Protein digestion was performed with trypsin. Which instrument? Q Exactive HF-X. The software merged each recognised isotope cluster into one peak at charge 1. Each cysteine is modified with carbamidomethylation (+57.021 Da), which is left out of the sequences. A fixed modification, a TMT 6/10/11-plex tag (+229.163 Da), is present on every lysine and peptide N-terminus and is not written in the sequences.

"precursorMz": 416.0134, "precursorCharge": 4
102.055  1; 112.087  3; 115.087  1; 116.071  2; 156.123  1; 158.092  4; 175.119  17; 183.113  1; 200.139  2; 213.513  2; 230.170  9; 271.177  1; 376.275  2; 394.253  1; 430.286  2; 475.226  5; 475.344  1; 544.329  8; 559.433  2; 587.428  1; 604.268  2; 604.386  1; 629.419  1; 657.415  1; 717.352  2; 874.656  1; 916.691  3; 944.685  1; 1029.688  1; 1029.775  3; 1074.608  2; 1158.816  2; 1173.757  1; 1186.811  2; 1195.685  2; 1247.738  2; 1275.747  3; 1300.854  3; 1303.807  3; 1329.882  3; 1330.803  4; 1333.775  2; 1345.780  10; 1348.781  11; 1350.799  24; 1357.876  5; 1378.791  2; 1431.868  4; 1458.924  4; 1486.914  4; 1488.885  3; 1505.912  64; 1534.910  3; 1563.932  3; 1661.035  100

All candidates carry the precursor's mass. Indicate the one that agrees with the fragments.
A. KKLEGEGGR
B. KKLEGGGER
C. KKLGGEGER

Candidate B. Matched b and y ions: 9 for A, 11 for B and 9 for C.

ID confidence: 99%
Labelled peaks: 102.055 = immonium E | 112.087 = immonium R-NH3 | 158.092 = y1-NH3 | 175.119 = y1 | 230.170 = tag ion | 475.226 = y5 | 559.433 = a1 | 587.428 = b1 | 604.268 = y6 | 717.352 = y7 | 916.691 = a2 | 944.685 = b2 | 1029.775 = a3 | 1074.608 = y8 | 1158.816 = a4 | 1186.811 = b4 | 1300.854 = b6 | 1329.882 = a7 | 1357.876 = b7 | 1458.924 = a8 | 1486.914 = b8 | 1661.035 = prec